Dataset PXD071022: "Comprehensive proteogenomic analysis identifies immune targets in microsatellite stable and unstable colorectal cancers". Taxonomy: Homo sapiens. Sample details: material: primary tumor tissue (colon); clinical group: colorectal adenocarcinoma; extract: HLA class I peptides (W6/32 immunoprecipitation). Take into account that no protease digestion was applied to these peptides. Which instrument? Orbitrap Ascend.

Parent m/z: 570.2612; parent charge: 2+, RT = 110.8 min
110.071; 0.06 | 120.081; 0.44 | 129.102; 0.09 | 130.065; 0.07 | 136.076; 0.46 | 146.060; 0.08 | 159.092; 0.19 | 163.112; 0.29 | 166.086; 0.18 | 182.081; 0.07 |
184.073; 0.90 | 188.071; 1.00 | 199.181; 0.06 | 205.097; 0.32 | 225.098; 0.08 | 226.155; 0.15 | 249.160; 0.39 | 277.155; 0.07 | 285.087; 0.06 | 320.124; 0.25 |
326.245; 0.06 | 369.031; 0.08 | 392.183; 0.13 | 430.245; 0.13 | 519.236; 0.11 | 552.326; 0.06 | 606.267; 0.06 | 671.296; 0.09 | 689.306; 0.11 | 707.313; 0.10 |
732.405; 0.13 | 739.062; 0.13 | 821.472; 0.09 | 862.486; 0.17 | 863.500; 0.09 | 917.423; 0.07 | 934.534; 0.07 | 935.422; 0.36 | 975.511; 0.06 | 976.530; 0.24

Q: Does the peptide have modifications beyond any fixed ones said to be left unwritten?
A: No reportable modification.

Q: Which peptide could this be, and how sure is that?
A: HSFFSTIDW [99%]

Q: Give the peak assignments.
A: 205.097 (y(1)) | 320.124 (y(2)) | 225.098 (b(2)) | 519.236 (b(4)) | 606.267 (b(5)) | 707.313 (b(6)) | 935.422 (b(8)) | 689.306 (b(6)-H2O) | 917.423 (b(8)-H2O) | 110.071 (H immonium) | 120.081 (F immonium) | 159.092 (W immonium)

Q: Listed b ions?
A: b2, b4, b5, b6 and b8.